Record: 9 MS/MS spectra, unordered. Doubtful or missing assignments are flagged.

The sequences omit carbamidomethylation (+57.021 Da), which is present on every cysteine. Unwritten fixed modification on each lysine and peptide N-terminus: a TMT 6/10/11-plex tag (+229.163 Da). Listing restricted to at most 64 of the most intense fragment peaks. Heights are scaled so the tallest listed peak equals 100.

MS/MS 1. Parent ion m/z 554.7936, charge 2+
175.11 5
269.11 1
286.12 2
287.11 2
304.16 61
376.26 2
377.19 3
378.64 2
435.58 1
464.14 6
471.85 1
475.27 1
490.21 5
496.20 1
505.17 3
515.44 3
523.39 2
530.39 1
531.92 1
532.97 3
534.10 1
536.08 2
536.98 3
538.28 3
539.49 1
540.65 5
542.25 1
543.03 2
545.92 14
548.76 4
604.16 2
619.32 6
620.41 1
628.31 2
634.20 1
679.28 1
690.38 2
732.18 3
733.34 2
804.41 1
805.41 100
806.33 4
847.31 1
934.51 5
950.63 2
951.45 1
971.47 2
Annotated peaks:
y1: 175.11
y2: 304.16
b1: 377.19
b4: 690.38
b5: 805.41
b6: 934.51
y2-H2O: 286.12
precursor-H2O 2+: 545.92
b5 iso1: 806.33
What it could be: {"FLEADER": "moderate, 80%", "another sequence or form": "very weak, 20%"}

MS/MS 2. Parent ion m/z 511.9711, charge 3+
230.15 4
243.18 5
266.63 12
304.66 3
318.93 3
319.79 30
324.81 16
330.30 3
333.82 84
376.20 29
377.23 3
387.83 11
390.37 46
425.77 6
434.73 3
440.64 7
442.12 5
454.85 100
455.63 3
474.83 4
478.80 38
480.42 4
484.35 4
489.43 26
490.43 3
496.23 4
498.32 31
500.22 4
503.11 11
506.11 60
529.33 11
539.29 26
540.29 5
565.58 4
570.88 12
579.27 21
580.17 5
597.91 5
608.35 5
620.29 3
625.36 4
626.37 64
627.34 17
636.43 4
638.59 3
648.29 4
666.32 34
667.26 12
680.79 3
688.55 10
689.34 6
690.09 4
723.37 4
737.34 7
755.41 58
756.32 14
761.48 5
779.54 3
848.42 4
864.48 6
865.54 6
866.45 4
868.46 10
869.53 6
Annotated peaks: no ion series assigned
What it could be: unknown

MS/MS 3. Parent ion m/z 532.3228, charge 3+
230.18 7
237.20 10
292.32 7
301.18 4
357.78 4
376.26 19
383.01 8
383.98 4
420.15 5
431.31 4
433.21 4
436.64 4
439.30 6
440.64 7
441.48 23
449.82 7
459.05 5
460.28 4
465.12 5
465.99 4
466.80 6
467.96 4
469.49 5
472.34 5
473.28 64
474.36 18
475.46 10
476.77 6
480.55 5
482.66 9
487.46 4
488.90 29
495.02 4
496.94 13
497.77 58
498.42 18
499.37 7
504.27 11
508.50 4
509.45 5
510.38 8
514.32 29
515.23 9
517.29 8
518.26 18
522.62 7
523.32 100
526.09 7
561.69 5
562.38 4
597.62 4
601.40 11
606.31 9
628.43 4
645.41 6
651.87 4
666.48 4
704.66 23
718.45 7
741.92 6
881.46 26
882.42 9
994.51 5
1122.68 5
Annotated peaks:
y1: 376.26
y2: 473.28
y2 2+: 237.20
y3: 601.40
y4 2+: 357.78
y5 2+: 439.30
y6 2+: 504.27
b4: 718.45
b5: 881.46
b5 2+: 441.48
b6: 994.51
b6 2+: 497.77
b7: 1122.68
b6-H2O 2+: 488.90
y2 iso1: 474.36
b5 iso1: 882.42
What it could be: {"VFLEYIQPK": "strong, 90%"}
PTMs: only the fixed ones; Source protein: Ubiquitin conjugation factor E4 A (Ube4a, Q6P7A2); Position in protein: 309-317

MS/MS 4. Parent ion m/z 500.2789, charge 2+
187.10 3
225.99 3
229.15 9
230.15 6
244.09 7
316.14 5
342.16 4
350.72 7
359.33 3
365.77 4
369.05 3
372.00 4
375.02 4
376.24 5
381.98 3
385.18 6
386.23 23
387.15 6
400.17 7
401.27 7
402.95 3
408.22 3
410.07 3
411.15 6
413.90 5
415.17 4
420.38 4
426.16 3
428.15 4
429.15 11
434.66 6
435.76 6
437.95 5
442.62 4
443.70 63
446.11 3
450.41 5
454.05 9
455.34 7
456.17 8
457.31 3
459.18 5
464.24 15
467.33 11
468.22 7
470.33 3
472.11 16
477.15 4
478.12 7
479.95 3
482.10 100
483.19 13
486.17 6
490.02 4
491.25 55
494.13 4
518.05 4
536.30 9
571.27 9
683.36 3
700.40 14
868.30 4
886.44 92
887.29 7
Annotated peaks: no ion series assigned
What it could be: no reliable match

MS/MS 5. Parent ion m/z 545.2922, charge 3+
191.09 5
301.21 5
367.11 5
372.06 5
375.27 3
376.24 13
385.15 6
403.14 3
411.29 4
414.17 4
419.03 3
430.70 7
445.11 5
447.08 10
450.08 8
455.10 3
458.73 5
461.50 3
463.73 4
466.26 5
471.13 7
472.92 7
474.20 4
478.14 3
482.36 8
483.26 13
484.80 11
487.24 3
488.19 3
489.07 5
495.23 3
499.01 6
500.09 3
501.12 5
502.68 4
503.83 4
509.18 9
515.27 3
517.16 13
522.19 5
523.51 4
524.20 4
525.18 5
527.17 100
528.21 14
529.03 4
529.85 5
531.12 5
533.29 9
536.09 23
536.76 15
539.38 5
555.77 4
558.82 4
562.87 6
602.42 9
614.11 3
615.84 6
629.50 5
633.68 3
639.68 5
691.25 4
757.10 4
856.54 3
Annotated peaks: no ion series assigned
What it could be: none found

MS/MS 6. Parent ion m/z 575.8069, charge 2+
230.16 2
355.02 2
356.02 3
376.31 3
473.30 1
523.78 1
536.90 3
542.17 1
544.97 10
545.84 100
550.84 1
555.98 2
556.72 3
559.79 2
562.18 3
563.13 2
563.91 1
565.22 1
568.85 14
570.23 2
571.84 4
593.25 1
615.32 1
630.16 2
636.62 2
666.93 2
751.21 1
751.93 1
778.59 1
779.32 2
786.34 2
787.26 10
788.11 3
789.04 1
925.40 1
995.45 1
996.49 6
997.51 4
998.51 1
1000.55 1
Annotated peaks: no ion series assigned
What it could be: none found

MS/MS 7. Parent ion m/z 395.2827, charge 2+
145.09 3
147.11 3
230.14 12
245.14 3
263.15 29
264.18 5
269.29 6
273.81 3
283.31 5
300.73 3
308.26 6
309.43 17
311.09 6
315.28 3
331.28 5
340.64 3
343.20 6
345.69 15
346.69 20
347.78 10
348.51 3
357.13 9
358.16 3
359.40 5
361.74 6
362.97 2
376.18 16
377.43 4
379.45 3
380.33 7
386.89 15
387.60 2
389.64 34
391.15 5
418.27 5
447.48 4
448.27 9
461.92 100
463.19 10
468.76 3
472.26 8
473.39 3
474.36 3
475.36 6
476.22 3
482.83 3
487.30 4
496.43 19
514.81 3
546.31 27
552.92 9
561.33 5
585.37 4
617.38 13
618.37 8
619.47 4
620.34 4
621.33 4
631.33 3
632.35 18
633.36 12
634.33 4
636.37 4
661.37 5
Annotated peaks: no ion series assigned
What it could be: unidentified

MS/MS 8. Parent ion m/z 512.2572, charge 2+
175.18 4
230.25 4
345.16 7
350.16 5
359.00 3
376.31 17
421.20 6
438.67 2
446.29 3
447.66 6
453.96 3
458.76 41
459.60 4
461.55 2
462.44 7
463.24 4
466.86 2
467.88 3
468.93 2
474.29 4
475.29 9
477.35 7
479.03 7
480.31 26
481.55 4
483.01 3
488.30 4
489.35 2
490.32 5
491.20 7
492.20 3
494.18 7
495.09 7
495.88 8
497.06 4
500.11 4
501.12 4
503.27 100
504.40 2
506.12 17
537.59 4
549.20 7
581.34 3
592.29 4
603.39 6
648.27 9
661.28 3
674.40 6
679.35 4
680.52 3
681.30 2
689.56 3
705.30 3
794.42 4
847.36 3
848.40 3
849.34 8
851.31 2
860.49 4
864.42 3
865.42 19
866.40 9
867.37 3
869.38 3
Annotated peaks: no ion series assigned
What it could be: unassigned

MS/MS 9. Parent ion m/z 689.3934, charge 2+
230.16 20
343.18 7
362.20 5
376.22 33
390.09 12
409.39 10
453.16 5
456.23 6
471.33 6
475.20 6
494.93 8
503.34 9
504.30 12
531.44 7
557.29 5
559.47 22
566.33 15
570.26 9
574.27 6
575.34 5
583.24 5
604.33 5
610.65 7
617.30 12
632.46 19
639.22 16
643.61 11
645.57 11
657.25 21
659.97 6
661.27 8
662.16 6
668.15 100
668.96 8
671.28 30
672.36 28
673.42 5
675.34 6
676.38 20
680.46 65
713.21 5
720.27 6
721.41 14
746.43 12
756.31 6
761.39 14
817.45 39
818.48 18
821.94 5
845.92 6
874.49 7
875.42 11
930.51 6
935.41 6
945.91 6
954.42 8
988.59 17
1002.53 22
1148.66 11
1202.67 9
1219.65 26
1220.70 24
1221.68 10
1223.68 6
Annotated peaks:
y1: 376.22
y2: 504.30
y3: 617.30
y4: 746.43
y5: 875.42
y6: 988.59
y6 2+: 494.93
b1: 390.09
b2: 503.34
b4: 761.39
b5: 874.49
b6: 1002.53
a1: 362.20
a2: 475.20
a3: 604.33
precursor-H2O 2+: 680.46
What it could be: {"CLEELQK": "strong, 90%"}
PTMs: only the fixed ones; Source protein: Proteasome subunit beta type-2 (Psmb2, P40307); Position in protein: 163-169

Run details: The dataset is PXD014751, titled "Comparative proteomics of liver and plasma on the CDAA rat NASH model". Species of origin: Rattus norvegicus. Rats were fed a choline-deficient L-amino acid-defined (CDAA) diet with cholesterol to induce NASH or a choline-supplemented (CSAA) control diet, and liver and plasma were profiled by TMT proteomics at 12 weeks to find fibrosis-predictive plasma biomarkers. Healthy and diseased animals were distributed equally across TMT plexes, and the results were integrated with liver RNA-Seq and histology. Experimental condition: strain: Han Wistar (RjHan:WI); time: 12 weeks on diet; diet: CDAA and CSAA animals mixed in one TMT plex. Protease: trypsin. Acquired on Orbitrap Fusion Lumos with CID. Expect fragment mass errors of up to 0.5 m/z.